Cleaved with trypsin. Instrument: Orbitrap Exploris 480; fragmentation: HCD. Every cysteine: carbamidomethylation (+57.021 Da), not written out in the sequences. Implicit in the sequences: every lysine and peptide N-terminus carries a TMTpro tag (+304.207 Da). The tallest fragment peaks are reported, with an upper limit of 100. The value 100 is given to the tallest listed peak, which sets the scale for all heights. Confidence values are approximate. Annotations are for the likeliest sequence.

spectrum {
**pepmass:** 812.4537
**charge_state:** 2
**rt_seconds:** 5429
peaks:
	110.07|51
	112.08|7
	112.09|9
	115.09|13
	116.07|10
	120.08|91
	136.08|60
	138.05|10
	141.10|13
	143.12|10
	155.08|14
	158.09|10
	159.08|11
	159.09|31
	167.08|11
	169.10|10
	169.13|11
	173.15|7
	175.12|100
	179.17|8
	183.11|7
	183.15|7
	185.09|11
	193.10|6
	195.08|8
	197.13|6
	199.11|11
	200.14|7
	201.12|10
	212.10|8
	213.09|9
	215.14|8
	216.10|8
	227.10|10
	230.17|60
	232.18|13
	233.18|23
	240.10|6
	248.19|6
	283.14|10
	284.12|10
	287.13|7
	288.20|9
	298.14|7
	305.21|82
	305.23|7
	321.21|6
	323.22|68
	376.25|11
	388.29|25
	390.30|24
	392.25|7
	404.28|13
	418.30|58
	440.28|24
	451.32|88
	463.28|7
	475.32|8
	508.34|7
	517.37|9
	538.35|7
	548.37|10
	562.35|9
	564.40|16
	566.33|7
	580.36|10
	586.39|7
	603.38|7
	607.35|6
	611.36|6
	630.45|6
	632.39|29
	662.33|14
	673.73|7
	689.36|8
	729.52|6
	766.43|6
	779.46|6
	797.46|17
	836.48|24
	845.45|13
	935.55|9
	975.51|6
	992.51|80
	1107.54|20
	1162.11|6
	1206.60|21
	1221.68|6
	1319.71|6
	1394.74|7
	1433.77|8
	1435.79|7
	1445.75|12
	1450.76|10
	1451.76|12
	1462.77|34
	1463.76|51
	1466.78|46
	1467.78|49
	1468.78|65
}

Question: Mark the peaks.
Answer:
112.09,R-NH3 immonium
120.08,F immonium
158.09,y1-NH3
175.12,y1
287.13,int(SAQ)
305.21,whole tag
390.30,a1
418.30,b1
517.37,b2
632.39,b3
689.36,y6
779.46,b4
836.48,b5
845.45,y8
935.55,b6
992.51,y9
1107.54,y10
1206.60,y11
1221.68,b9

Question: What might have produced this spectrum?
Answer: LVDFGVSAQLDR
Reliability: firm